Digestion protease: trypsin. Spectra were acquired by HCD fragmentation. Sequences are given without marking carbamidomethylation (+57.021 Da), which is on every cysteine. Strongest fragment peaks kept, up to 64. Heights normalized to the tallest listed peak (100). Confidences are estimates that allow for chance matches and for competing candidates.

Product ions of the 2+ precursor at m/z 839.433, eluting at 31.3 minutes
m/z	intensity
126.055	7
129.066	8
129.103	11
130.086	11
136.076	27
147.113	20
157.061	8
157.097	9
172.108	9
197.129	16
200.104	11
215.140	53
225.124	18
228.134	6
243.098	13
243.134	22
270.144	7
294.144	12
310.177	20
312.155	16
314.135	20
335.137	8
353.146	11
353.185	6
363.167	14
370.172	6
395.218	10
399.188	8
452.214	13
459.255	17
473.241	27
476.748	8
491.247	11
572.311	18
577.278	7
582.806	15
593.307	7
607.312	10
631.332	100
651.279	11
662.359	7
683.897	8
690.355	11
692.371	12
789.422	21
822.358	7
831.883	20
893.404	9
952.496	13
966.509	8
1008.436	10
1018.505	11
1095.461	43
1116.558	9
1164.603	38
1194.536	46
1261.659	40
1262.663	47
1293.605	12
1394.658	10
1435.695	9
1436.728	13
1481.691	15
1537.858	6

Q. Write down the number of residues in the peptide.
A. The peptide is 15 residues long.

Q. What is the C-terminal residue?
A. Lysine, i.e. K.

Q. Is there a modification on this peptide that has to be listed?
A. Negative.

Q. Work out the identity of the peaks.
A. 147.113 = y1, 310.177 = y2, 473.241 = y3, 572.311 = y4, 966.509 = y8, 1164.603 = y10, 582.806 = y10^2, 1261.659 = y11, 631.332 = y11^2, 243.134 = b2, 129.103 = y1-H2O, 130.086 = y1-NH3, 225.124 = b2-H2O, 312.155 = b3-H2O, 399.188 = b4-H2O, 215.140 = a2, 353.185 = internal PPTG, 577.278 = internal PPTGSH, 593.307 = internal PTGSHI, 136.076 = immonium Y, 1262.663 = y11 13C

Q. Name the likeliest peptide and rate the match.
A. ELSSPPTGSHIVYYK
Probability correct: 0.99
Other possibilities: none